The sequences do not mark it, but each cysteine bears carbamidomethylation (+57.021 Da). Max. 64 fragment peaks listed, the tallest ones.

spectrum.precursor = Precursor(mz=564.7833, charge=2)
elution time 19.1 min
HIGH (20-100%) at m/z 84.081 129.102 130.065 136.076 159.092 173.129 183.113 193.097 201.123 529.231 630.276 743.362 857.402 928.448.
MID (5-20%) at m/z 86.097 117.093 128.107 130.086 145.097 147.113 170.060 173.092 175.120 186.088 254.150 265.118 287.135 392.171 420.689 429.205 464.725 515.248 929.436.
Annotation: 175.120: y1 +R, 392.171: y3 +CG, 529.231: y4 +H, 630.276: y5 +T, 743.362: y6 +L, 857.402: y7 +N, 429.205: y7^2+, 928.448: y8 +A, 464.725: y8^2+, 515.248: y9^2+ +T, 201.123: b2 +VT, 420.689: y7-17^2+, 183.113: b2-18, 254.150: b3-18, 173.129: a2, 145.097: int(TA-28), 173.092: int(TA), 186.088: int(AN), 287.135: int(TAN), 86.097: L/I immonium
Best candidate: VTANLTHCGR [0.99]
Modified residues: only the fixed ones
Calculated monoisotopic mass: 1127.5506 Da
Mass error: +1.3 ppm
Explained intensity: 46%
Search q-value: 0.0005
Order not fixed by the main ion series: C8-G9

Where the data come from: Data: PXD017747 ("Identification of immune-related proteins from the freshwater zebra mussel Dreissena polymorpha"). The sample is from Dreissena polymorpha. Digest: trypsin. The data come from Q Exactive HF.